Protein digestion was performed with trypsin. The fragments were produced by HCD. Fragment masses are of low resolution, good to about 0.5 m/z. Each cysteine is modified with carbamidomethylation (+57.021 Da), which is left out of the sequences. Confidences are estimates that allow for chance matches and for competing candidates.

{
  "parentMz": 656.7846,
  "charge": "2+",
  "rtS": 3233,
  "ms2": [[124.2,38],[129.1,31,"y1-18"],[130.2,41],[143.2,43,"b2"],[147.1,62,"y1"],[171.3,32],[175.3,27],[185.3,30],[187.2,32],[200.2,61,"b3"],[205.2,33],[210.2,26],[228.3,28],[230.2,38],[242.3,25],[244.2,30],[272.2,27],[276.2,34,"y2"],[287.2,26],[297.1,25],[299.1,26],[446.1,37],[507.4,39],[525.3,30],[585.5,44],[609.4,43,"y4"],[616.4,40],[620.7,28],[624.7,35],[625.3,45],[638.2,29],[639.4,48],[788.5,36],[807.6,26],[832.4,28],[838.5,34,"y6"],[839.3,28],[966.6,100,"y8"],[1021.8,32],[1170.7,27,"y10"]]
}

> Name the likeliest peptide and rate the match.
AAGM[+15.9949]GADNFWEK (confidence 0.99)

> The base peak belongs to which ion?
What appears at m/z 966.6 is y8, namely the last 8 residues (GADNFWEK), charge 1+.